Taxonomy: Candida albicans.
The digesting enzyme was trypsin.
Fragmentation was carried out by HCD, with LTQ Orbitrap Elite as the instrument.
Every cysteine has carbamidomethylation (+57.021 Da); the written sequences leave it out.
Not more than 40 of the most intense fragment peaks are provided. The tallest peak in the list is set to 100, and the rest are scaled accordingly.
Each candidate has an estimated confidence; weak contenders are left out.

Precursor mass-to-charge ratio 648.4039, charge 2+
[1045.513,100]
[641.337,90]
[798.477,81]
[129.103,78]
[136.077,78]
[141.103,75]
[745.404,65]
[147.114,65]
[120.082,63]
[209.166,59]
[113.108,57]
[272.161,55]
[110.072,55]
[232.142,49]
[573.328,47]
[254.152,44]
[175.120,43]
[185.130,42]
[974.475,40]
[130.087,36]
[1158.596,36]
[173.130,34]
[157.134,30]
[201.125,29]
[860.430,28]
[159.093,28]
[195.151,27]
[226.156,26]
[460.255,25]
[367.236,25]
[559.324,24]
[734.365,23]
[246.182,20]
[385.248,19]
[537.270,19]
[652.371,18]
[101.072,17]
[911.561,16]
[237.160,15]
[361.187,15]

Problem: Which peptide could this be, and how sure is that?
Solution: LASLLPKPTEVK, probability 99%

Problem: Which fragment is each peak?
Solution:
m/z 129.103: y1-H2O
m/z 130.087: y1-NH3
m/z 147.114: y1
m/z 157.134: a2
m/z 185.130: b2
m/z 246.182: y2
m/z 254.152: b3-H2O
m/z 272.161: b3
m/z 367.236: b4-H2O
m/z 385.248: b4
m/z 573.328: y5
m/z 652.371: PKPTEV internal
m/z 798.477: y7
m/z 911.561: y8

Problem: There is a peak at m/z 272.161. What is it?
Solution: The ion at m/z 272.161 is b3, corresponding to the first 3 residues (LAS), charge 1+.